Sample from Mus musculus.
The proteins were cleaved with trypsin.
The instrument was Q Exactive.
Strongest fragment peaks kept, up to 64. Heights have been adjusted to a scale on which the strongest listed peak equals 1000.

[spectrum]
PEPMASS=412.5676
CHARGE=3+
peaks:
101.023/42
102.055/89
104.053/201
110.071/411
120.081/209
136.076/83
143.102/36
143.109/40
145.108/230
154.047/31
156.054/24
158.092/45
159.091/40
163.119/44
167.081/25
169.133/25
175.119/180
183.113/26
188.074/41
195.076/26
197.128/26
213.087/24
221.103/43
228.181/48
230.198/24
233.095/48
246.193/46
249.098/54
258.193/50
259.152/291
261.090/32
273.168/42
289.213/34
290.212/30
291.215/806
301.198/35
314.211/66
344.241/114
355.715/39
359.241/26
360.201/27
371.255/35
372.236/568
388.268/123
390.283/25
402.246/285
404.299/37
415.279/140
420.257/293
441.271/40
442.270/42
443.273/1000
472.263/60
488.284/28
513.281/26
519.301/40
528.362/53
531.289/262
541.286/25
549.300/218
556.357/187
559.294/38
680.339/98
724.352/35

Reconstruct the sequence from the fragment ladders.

The precursor has m/z 412.5676 and charge 3+, which gives a neutral mass of 1234.681 Da.

In the y series, reading runs from the C-terminus and begins at water plus a proton (19.018):
y1 291.215: +272.197 = K(+144.10)
y2 420.257: +129.042 = E
y3 549.300: +129.043 = E
y4 680.339: +131.039 = M
From the last y ion up to MH+: 555.35 = a gap, not read here

Starting from a proton (1.007), the b series reads from the N-terminus:
b1 259.152: +258.145 = N with the terminal +144.10
b2 372.236: +113.084 = L/I
b3 443.273: +71.037 = A
b4 556.357: +113.084 = L/I

Spectrum assigned to [iTRAQ4plex]-NLAIMEEK[iTRAQ4plex] (calc. 1234.683 Da). Note that the steps do not separate L from I.

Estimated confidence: 0.99
Fragment matches: 443.273 -> b3, 291.215 -> y1, 372.236 -> b2, 420.257 -> y2, 259.152 -> b1, 402.246 -> y2-H2O, 531.289 -> y3-H2O, 145.108 -> cleaved tag, 549.300 -> y3, 104.053 -> imm. M, 556.357 -> b4, 415.279 -> a3, 344.241 -> a2, 680.339 -> y4, 102.055 -> imm. E, 528.362 -> a4, 233.095 -> internal ME-CO, 261.090 -> internal ME